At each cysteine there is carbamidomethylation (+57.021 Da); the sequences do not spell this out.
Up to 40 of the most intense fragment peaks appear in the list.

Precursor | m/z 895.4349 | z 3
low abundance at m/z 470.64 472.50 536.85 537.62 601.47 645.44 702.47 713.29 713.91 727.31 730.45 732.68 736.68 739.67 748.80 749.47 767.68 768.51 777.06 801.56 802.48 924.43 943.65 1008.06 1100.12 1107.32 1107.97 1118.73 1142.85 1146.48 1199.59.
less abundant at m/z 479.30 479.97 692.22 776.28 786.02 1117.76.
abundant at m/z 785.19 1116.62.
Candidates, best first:
1. GYFEDRRPSANCDPFAVTEALIR (good, 90%)
Mods: only the fixed ones
Formula: C117H178N34O37S
Precursor mass error: +0.6 ppm
Explained intensity: 73%
Cleavages seen: 3 of 22
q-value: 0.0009
Source protein: Glutamine synthetase (GLUL, P15103)
Protein positions: 335-357
Order not shown by the fragments: G1-D13, P14-A16, V17-A20, L21-R23
Fragment matches: 785.19 (b13^2+), 1116.62 (y10), 479.30 (b4-H2O), 1117.76 (y10 iso1), 801.56 (y7), 1142.85 (b20^2+), 802.48 (y7 iso1)

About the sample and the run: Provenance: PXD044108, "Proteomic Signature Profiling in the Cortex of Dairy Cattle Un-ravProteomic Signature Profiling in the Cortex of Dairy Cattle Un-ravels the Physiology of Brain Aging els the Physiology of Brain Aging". Organism(s): Bos taurus. Sample conditions: material: brain cortex; health: healthy; treatment: adult (7-12 years). Digestion: trypsin. Data were collected with CID fragmentation on LTQ Orbitrap. Low-resolution MS/MS; allow 0.5 m/z on fragment masses.